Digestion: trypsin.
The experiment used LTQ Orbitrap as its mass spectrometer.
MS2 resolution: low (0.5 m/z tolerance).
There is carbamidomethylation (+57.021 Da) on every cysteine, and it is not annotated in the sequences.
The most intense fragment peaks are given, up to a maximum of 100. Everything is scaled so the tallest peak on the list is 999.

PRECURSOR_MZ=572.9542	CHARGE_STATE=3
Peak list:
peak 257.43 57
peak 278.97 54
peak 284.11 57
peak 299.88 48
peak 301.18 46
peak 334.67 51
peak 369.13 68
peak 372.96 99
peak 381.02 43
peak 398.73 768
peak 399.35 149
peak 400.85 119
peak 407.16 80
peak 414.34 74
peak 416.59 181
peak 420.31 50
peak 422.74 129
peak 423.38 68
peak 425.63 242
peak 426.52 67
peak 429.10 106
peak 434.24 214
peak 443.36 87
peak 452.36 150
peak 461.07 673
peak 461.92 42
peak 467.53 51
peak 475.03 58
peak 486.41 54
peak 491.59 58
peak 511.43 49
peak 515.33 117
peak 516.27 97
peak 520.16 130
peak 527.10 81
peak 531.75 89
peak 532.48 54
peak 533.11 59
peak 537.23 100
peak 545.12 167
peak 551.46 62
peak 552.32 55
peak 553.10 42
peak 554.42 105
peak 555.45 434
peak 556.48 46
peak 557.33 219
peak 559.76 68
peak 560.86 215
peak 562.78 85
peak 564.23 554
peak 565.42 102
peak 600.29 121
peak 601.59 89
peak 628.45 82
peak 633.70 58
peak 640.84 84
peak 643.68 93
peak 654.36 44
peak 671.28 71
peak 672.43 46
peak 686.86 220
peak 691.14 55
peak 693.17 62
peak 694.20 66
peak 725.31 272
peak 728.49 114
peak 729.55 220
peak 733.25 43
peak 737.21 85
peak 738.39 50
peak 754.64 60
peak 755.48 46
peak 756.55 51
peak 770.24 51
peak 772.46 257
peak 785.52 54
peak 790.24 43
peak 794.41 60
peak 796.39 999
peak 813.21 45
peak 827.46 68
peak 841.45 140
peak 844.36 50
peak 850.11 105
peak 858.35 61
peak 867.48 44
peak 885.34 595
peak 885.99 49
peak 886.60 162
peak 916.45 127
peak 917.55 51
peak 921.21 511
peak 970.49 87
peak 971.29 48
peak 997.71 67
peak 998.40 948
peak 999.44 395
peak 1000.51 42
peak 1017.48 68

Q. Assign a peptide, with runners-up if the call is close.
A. DYKPSTSAAPAAPSEPK
Confidence: very high

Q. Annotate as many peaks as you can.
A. 398.73 -> y(8)²⁺, 407.16 -> b(3), 434.24 -> y(9)²⁺, 452.36 -> b(9)-H2O²⁺, 461.07 -> b(9)²⁺, 545.12 -> b(11)²⁺, 557.33 -> y(5), 564.23 -> y(12)²⁺, 628.45 -> y(6), 728.49 -> b(15)-H2O²⁺, 737.21 -> b(15)²⁺, 796.39 -> y(8), 867.48 -> y(9), 921.21 -> b(9)